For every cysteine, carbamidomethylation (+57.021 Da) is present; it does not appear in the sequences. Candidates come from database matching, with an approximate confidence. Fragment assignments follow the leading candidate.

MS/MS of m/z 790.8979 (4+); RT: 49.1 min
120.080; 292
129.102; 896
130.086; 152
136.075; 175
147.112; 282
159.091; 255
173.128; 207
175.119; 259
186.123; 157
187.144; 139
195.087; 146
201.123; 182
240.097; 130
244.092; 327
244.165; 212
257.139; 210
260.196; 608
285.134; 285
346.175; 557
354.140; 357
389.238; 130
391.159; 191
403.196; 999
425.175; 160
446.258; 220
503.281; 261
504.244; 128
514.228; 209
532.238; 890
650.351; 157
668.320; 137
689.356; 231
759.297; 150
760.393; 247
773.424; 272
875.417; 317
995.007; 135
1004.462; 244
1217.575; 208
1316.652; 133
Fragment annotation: int DAG at 244.092, y9 at 875.417, imm F at 120.080, b2 at 285.134, y1 at 175.119, imm W at 159.091, y8 at 760.393, y10 at 1004.462, y7 at 689.356, a2 at 257.139, y12 at 1217.575, b6 at 759.297, y19++ at 995.007, y13 at 1316.652
Peptide: HFTEEDKATITSLWGKVNVEDAGGETLGR
Confidence: probable
Modified residues: none
Elemental formula: C137H214N38O48
Calculated mass: 3159.5473 Da
Precursor error: +4.8 ppm
Intensity explained: 29%
Bonds covered: 10 of 28
Order not shown by the fragments: H1-F2, T3-D6, K7-I10, T11-K16, N18-V19, G23-G28

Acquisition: Sampled organism(s): Homo sapiens. Sample details: clinical group: histologically normal; time: fetal; material: heart; extract: basic reversed-phase peptide fractionation; method: basic reversed-phase fractionation, LTQ Orbitrap Elite; fraction: 07. The experiment used HCD for fragmentation.